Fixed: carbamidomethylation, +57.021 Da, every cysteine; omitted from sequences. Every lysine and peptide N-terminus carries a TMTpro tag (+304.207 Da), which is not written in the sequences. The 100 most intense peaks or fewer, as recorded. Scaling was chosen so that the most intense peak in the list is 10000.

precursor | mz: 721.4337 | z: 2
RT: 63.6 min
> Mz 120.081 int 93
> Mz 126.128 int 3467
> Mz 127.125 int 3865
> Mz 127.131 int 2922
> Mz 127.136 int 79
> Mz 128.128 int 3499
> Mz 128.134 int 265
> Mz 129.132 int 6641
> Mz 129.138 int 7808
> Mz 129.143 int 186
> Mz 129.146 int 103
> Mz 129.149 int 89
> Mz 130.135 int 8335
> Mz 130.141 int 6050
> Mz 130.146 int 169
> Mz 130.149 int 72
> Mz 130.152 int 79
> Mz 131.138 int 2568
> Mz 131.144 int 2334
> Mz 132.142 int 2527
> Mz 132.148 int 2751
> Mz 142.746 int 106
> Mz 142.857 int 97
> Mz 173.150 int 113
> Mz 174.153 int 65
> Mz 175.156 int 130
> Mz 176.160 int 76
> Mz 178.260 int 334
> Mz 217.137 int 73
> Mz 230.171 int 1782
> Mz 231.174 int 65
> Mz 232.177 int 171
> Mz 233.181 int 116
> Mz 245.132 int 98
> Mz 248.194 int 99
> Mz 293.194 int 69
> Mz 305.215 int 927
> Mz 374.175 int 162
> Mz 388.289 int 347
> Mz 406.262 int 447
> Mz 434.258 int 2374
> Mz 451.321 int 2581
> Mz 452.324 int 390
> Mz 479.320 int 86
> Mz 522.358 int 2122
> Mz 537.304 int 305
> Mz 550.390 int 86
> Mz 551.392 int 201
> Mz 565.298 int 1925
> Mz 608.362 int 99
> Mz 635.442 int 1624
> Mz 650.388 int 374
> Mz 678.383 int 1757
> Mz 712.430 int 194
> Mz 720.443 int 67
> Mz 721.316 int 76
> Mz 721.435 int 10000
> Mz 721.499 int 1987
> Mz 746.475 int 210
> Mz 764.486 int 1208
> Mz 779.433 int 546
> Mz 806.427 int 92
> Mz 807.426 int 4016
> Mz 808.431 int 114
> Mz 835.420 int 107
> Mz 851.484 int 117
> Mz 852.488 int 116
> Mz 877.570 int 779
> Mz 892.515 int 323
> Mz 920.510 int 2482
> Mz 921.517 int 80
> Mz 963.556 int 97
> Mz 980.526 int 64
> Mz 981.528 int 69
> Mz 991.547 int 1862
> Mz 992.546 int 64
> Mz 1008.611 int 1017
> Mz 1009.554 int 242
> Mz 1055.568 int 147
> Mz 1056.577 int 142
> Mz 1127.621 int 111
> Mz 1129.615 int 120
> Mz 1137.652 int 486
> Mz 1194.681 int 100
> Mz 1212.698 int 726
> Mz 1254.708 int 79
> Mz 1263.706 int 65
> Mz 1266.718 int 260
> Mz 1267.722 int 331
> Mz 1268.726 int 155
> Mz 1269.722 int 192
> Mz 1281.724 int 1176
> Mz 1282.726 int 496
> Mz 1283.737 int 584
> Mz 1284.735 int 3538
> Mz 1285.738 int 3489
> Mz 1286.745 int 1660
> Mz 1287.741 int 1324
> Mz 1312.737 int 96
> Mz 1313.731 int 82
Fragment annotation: y1 = 451.321, y2 = 522.358, y3 = 635.442, y4 = 764.486, y5 = 877.570, y6 = 1008.611, b1 = 434.258, b2 = 565.298, b3 = 678.383, b4 = 807.426, b5 = 920.510, b6 = 991.547, y4-H2O = 746.475, a1 = 406.262, a2 = 537.304, a3 = 650.388, a4 = 779.433, a5 = 892.515, a6 = 963.556, p-H2O(2+) = 712.430, p(2+) = 721.435, int ML-CO = 217.137, int ML = 245.132, int MLE = 374.175, whole tag = 305.215, tag reporter = 126.128, tag reporter = 127.125, tag reporter = 127.131, tag reporter = 127.136, tag reporter = 128.128, tag reporter = 128.134, tag reporter = 129.132, tag reporter = 129.138, tag reporter = 129.143, tag reporter = 130.135, tag reporter = 130.141, tag reporter = 130.146, tag reporter = 131.138, tag reporter = 131.144, tag reporter = 132.142, tag reporter = 132.148, y1 13C = 452.324, b4 13C = 808.431, b5 13C = 921.517, b6 13C = 992.546
Match: EMLELAK - very strong, 99%
Elemental formula: C52[13C]14H114N10[15N]4O18S | Share of listed intensity explained: 80% | From protein: 26S proteasome non-ATPase regulatory subunit 14 (Psmd14, O35593) | Taxon: Mus musculus | Measured neutral mass: 1440.853 Da

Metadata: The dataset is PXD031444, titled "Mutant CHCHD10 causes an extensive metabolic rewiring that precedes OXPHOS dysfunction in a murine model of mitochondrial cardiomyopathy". The sample was sourced from Mus musculus. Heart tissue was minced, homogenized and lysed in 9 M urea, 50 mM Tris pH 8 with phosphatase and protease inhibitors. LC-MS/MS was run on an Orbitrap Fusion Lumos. Recorded for this sample: material: heart. The digest was prepared with trypsin. Fragmentation was carried out by HCD, with Orbitrap Fusion Lumos as the instrument.